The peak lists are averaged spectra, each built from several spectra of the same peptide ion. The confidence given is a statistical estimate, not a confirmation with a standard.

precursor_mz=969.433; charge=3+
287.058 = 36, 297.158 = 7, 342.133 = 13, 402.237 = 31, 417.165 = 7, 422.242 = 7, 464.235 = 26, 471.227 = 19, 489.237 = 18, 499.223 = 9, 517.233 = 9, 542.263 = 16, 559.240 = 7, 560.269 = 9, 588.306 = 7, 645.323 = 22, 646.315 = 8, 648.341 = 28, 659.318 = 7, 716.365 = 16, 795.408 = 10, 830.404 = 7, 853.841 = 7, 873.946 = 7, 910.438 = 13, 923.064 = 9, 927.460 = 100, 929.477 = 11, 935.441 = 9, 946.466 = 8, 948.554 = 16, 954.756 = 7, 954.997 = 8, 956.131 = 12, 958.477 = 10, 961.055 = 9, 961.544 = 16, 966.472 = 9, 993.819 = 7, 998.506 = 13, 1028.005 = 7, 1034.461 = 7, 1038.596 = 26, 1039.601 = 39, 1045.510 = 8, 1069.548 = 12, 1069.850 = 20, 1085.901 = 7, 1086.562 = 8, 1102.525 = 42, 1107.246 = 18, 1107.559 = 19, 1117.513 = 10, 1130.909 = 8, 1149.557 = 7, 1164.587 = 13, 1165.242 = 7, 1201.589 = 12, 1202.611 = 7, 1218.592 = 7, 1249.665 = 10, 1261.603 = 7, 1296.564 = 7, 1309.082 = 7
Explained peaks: 402.237 = y4, 588.306 = y6 +GE, 645.323 = y7 +G, 716.365 = y8 +A, 830.404 = y9 +N, 927.460 = y10 +P, 464.235 = y10^2+, 998.506 = y11 +A, 910.438 = y10-NH3
Proposed peptide: N[Deamidated]AAQVWN[Deamidated]HTFYWN[Deamidated]C[Carbamidomethyl]LAPNAGGEPTGK (90%)
Mods: deamidation on N1, deamidation on N7, deamidation on N13 and carbamidomethylation on C14; Chemical formula: C130H180N34O41S; Bond coverage: 7 of 25; Protein match: Superoxide dismutase [Fe] (sodB, P0AGD3); Location: 67-92

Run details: The sample is from Escherichia coli. Note that fragmentation was by HCD.